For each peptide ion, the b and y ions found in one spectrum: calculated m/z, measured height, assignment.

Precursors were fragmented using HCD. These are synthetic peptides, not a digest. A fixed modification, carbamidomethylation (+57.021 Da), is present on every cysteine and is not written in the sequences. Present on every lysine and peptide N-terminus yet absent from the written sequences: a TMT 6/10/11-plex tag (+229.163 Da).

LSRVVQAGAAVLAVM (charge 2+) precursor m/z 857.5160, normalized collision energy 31
- 150.058 = 3.0 [y(1)]
- 249.127 = 8.0 [y(2)]
- 320.164 = 1.0 [y(3)]
- 343.254 = 3.0 [b(1)]
- 433.248 = 2.0 [y(4)]
- 520.824 = 1.0 [b(8)^2]
- 556.343 = 8.0 [b(9)^2]
- 591.861 = 45.0 [b(10)^2]
- 641.396 = 83.0 [b(11)^2]
- 697.938 = 82.0 [b(12)^2]
- 733.456 = 100.0 [b(13)^2]
- 782.990 = 23.0 [b(14)^2]
- 784.524 = 1.0 [b(5)]
- 912.583 = 2.0 [b(6)]
- 1111.678 = 1.0 [b(9)]
- 1182.716 = 4.0 [b(10)]
- 1281.784 = 5.0 [b(11)]
- 1394.868 = 2.0 [b(12)]
- 1465.905 = 2.0 [b(13)]

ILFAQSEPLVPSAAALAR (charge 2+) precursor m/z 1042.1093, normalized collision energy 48
- 175.119 = 31.0 [y(1)]
- 246.156 = 5.0 [y(2)]
- 343.254 = 100.0 [b(1)]
- 359.240 = 4.0 [y(3)]
- 430.277 = 5.0 [y(4)]
- 456.338 = 59.0 [b(2)]
- 501.314 = 3.0 [y(5)]
- 572.352 = 3.0 [y(6)]
- 603.407 = 28.0 [b(3)]
- 674.444 = 15.0 [b(4)]
- 756.436 = 10.0 [y(8)]
- 802.502 = 8.0 [b(5)]
- 855.505 = 2.0 [y(9)]
- 889.534 = 4.0 [b(6)]
- 1018.577 = 4.0 [b(7)]
- 1065.641 = 10.0 [y(11)]
- 1281.716 = 1.0 [y(13)]

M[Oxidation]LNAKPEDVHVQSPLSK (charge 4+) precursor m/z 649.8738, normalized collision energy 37
- 337.226 = 16.0 [y(4)^2]
- 376.276 = 28.0 [y(1)]
- 377.206 = 3.0 [b(1)]
- 380.742 = 4.0 [y(5)^2]
- 444.771 = 1.0 [y(6)^2]
- 463.308 = 55.0 [y(2)]
- 494.305 = 1.0 [y(7)^2]
- 516.817 = 31.0 [b(5)^2]
- 522.289 = 2.0 [y(12)^3]
- 537.297 = 25.0 [b(10)^3]
- 562.835 = 7.0 [y(8)^2]
- 570.320 = 4.0 [b(11)^3]
- 576.392 = 20.0 [y(3)]
- 604.333 = 4.0 [b(3)]
- 612.369 = 10.0 [y(9)^2]
- 629.865 = 7.0 [b(7)^2]
- 642.017 = 3.0 [b(13)^3]
- 669.883 = 2.0 [y(10)^2]
- 673.445 = 97.0 [y(4)]
- 687.379 = 100.0 [b(8)^2]
- 712.063 = 2.0 [b(15)^3]
- 736.913 = 96.0 [b(9)^2]
- 760.477 = 63.0 [y(5)]
- 782.930 = 3.0 [y(12)^2]
- 805.442 = 20.0 [b(10)^2]
- 854.976 = 6.0 [b(11)^2]
- 888.535 = 29.0 [y(6)]
- 987.604 = 15.0 [y(7)]

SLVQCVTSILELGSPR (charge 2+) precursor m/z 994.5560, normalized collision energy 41
- 175.119 = 18.0 [y(1)]
- 272.172 = 28.0 [y(2)]
- 317.202 = 100.0 [b(1)]
- 359.204 = 5.0 [y(3)]
- 416.225 = 12.0 [y(4)]
- 430.286 = 92.0 [b(2)]
- 529.309 = 20.0 [y(5)]
- 529.355 = 41.0 [b(3)]
- 657.413 = 35.0 [b(4)]
- 658.352 = 8.0 [y(6)]
- 771.436 = 12.0 [y(7)]
- 817.444 = 32.0 [b(5)]
- 884.520 = 7.0 [y(8)]
- 916.512 = 16.0 [b(6)]
- 971.552 = 13.0 [y(9)]
- 1017.560 = 11.0 [b(7)]
- 1072.600 = 15.0 [y(10)]
- 1104.592 = 11.0 [b(8)]
- 1171.668 = 10.0 [y(11)]
- 1217.676 = 3.0 [b(9)]
- 1330.760 = 4.0 [b(10)]
- 1331.699 = 20.0 [y(12)]
- 1459.757 = 22.0 [y(13)]
- 1558.826 = 10.0 [y(14)]

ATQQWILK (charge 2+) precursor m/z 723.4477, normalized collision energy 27
- 301.207 = 58.0 [b(1)]
- 376.276 = 100.0 [y(1)]
- 402.255 = 32.0 [b(2)]
- 489.360 = 77.0 [y(2)]
- 530.314 = 33.0 [b(3)]
- 602.444 = 39.0 [y(3)]
- 658.372 = 44.0 [b(4)]
- 788.523 = 38.0 [y(4)]
- 844.451 = 35.0 [b(5)]
- 916.582 = 17.0 [y(5)]
- 957.536 = 37.0 [b(6)]
- 1044.640 = 9.0 [y(6)]
- 1070.620 = 27.0 [b(7)]
- 1145.688 = 15.0 [y(7)]

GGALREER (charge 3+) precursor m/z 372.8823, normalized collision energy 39
- 175.119 = 66.0 [y(1)]
- 287.192 = 8.0 [b(1)]
- 304.162 = 45.0 [y(2)]
- 342.721 = 18.0 [b(5)^2]
- 344.213 = 49.0 [b(2)]
- 351.698 = 4.0 [y(5)^2]
- 407.243 = 6.0 [b(6)^2]
- 415.250 = 100.0 [b(3)]
- 415.728 = 8.0 [y(7)^2]
- 433.204 = 35.0 [y(3)]
- 528.334 = 12.0 [b(4)]

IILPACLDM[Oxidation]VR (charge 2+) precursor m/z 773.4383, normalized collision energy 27
- 175.119 = 16.0 [y(1)]
- 274.187 = 4.0 [y(2)]
- 343.254 = 90.0 [b(1)]
- 421.223 = 35.0 [y(3)]
- 456.338 = 68.0 [b(2)]
- 489.231 = 2.0 [y(8)^2]
- 536.250 = 1.0 [y(4)]
- 569.422 = 100.0 [b(3)]
- 649.334 = 2.0 [y(5)]
- 666.475 = 2.0 [b(4)]
- 737.512 = 7.0 [b(5)]
- 897.543 = 4.0 [b(6)]
- 977.454 = 39.0 [y(8)]
- 1010.627 = 2.0 [b(7)]
- 1090.538 = 13.0 [y(9)]
- 1125.654 = 15.0 [b(8)]
- 1203.622 = 16.0 [y(10)]
- 1272.689 = 2.0 [b(9)]
- 1371.758 = 2.0 [b(10)]

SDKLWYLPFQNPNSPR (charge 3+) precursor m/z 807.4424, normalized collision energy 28
- 175.119 = 2.0 [y(1)]
- 272.172 = 3.0 [y(2)]
- 359.204 = 2.0 [y(3)]
- 395.247 = 3.0 [b(3)^2]
- 432.229 = 9.0 [b(2)]
- 451.789 = 9.0 [b(4)^2]
- 528.765 = 18.0 [y(9)^2]
- 544.829 = 26.0 [b(5)^2]
- 570.299 = 8.0 [y(5)]
- 585.307 = 5.0 [y(10)^2]
- 626.361 = 50.0 [b(6)^2]
- 682.903 = 100.0 [b(7)^2]
- 684.342 = 4.0 [y(6)]
- 731.429 = 3.0 [b(8)^2]
- 804.963 = 5.0 [b(9)^2]
- 812.401 = 5.0 [y(7)]
- 868.992 = 5.0 [b(10)^2]
- 926.014 = 6.0 [b(11)^2]
- 959.469 = 2.0 [y(8)]
- 995.049 = 4.0 [y(14)^2]
- 1056.522 = 35.0 [y(9)]
- 1169.606 = 4.0 [y(10)]
- 1251.714 = 2.0 [b(6)]
- 1332.670 = 2.0 [y(11)]
- 1364.798 = 3.0 [b(7)]

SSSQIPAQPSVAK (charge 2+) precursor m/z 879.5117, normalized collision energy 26
- 317.202 = 4.0 [b(1)]
- 376.276 = 12.0 [y(1)]
- 404.234 = 4.0 [b(2)]
- 447.313 = 13.0 [y(2)]
- 491.266 = 4.0 [b(3)]
- 513.811 = 2.0 [y(8)^2]
- 546.381 = 3.0 [y(3)]
- 570.353 = 1.0 [y(9)^2]
- 619.325 = 32.0 [b(4)]
- 633.413 = 2.0 [y(4)]
- 730.466 = 52.0 [y(5)]
- 732.409 = 100.0 [b(5)]
- 829.462 = 1.0 [b(6)]
- 858.525 = 6.0 [y(6)]
- 900.499 = 7.0 [b(7)]
- 929.562 = 3.0 [y(7)]
- 1026.615 = 99.0 [y(8)]
- 1028.557 = 33.0 [b(8)]
- 1139.699 = 7.0 [y(9)]
- 1212.642 = 2.0 [b(10)]
- 1267.757 = 2.0 [y(10)]
- 1311.711 = 5.0 [b(11)]
- 1354.789 = 2.0 [y(11)]
- 1382.748 = 4.0 [b(12)]
- 1441.821 = 2.0 [y(12)]